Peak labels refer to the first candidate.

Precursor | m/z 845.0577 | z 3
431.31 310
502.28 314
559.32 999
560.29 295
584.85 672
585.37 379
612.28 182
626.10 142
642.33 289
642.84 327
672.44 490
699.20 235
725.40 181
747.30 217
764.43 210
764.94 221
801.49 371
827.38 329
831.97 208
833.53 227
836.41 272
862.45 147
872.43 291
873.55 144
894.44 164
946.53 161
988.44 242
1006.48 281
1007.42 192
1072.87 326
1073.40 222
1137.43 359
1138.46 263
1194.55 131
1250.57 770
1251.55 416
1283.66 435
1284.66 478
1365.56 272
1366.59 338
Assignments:
mz,ion
431.31,y5
502.28,y6
559.32,y7
672.44,y8
801.49,y9
872.43,y10
584.85,y13++
1283.66,y14
642.33,y14++
699.20,y15++
764.43,y16++
894.44,y18++
1072.87,y21++
747.30,b7
1006.48,b9
1137.43,b10
1250.57,b11
1365.56,b12
560.29,y7 iso1
873.55,y10 iso1
1007.42,b9 iso1
1138.46,b10 iso1
1251.55,b11 iso1
Plausible peptides: {"SSSQPMEQMMIDPQAAELGAGGGLK": "99%"}
Mods: none; Molecular formula: C104H173N29O38S3; Calculated mass: 2532.1658 Da; Error: -5.7 ppm; Cleavages seen: 12 of 24; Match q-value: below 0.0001; Source protein: Fibronectin type-III domain-containing protein (AB1Y20_021569, A0AB34JLW6); Position in protein: 111-135; Taxon: Prymnesium parvum; Observed mass: 2532.151 Da; Stretches of unproven order: S1-Q4, P5-E7, Q8-M9, P13-A15, G21-K25

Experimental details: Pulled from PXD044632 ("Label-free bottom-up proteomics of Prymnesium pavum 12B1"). Source species: Prymnesium parvum. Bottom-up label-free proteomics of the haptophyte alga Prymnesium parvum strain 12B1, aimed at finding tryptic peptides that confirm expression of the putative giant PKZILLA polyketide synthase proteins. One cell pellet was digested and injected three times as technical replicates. Sample conditions: strain: 12B1; material: lyophilized cell pellet; extract: tryptic peptides (urea/SDS lysate). Digestion was done with trypsin. How were the spectra acquired? On Orbitrap Fusion, using CID. MS2 resolution: low (0.5 m/z tolerance).